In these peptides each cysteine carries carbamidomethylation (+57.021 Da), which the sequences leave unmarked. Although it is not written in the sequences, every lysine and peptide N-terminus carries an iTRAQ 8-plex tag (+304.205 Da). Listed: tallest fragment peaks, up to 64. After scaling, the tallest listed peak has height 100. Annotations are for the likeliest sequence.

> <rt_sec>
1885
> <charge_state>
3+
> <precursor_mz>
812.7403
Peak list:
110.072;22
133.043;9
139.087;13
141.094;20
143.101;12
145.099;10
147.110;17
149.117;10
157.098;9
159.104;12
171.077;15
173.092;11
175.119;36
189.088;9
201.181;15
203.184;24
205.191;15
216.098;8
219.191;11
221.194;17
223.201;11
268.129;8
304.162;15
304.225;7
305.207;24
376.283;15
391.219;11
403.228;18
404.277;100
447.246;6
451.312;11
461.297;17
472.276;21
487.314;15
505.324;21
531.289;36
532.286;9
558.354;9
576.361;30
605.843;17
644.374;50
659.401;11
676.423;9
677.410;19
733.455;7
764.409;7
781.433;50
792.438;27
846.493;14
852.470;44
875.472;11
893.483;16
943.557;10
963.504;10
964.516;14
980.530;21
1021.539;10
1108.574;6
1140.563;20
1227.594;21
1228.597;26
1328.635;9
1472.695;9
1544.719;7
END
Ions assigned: [(110.072, "Imm-H"), (133.043, "Imm-C(cam)"), (145.099, "internal-TA-28"), (171.077, "internal-ST-18"), (173.092, "internal-TA"), (175.119, "y1"), (189.088, "internal-ST"), (216.098, "internal-AGS"), (304.162, "y2"), (376.283, "a1"), (391.219, "y6^2+"), (403.228, "y3"), (404.277, "b1"), (487.314, "b2-18"), (505.324, "b2"), (531.289, "y4"), (558.354, "b3-18"), (576.361, "b3"), (644.374, "y5"), (659.401, "b4-18"), (677.410, "b4"), (764.409, "y6-17"), (781.433, "y6"), (792.438, "b5"), (852.470, "y7"), (875.472, "b6-18"), (893.483, "b6"), (963.504, "y8-17"), (964.516, "b7"), (980.530, "y8"), (1021.539, "b8"), (1108.574, "b9"), (1140.563, "y9"), (1227.594, "y10"), (1228.597, "y10 isotope"), (1328.635, "y11"), (1472.695, "y13")]
Call: VTATN[Deamidated]TAGSTSCQAHLQVER
Confidence in the match: confident
PTMs: deamidation on N5
Molecular formula: C92[13C]7H166N31[15N]O37S
Calculated mass: 2435.2018 Da
Precursor mass error: -1.1 ppm
Bonds covered: 19 of 19
Order not fixed by the main ion series: none

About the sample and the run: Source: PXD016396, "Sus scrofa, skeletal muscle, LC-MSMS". Taxonomy: Sus scrofa domesticus. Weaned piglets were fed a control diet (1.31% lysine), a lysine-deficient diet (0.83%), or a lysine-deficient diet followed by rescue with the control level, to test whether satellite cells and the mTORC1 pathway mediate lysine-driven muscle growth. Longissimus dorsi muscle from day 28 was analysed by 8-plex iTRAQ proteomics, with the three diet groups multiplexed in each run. Sample conditions: run type: fraction series; strain: Duroc x Landrace x Large White crossbred; material: longissimus dorsi skeletal muscle; multiplexed diets: control (1.31% lysine), lysine deficiency (0.83% lysine), lysine rescue, pooled reference; fraction: 10. The peptides come from proteins digested with trypsin. Acquisition: HCD on Orbitrap Fusion.